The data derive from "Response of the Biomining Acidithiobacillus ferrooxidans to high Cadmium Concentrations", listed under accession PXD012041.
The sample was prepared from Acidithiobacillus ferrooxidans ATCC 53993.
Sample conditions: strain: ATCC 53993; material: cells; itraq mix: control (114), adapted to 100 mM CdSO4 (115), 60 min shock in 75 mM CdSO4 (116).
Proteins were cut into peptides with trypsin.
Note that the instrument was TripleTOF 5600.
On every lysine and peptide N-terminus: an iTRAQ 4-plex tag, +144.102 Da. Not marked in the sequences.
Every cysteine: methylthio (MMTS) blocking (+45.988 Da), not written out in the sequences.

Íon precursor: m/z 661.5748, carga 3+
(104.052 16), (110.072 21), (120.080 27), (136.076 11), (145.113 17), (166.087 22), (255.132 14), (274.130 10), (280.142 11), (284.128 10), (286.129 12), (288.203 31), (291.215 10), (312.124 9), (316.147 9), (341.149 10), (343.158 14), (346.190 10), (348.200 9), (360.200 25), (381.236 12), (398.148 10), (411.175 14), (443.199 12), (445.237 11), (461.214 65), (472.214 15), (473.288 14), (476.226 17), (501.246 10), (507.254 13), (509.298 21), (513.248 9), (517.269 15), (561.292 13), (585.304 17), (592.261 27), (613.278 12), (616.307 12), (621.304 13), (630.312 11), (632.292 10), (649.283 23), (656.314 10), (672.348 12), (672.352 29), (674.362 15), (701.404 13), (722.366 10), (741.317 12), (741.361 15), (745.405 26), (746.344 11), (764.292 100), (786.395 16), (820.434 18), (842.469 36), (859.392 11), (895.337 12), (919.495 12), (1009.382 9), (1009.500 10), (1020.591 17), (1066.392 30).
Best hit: SGGDMGDMGGGM[+15.9949]GGMGGMGGF
How sure: very weak, 35%
Other possibilities: SGGDMGDMGGGMGGM[+15.9949]GGMGGF (very weak, 35%); SGGDMGDMGGGMGGMGGM[+15.9949]GGF (very weak, 25%)
Protein: Chaperonin GroEL (groEL, B5EN19)
Location: 531-551
Protein's organism: Acidithiobacillus ferrooxidans
Measured neutral mass: 1981.703 Da
Identified fragments under the best match: y1 +F 166.087 | y4 +MGG 411.175 | b3 +SGG 346.190 | b4 +D 461.214 | b5 +M 592.261 | b6 +G 649.283 | b7 +D 764.292 | b8 +M 895.337 | b10 +GG 1009.382 | b11 +G 1066.392 | b4-H2O 443.199 | imm. M 104.052 | imm. F 120.080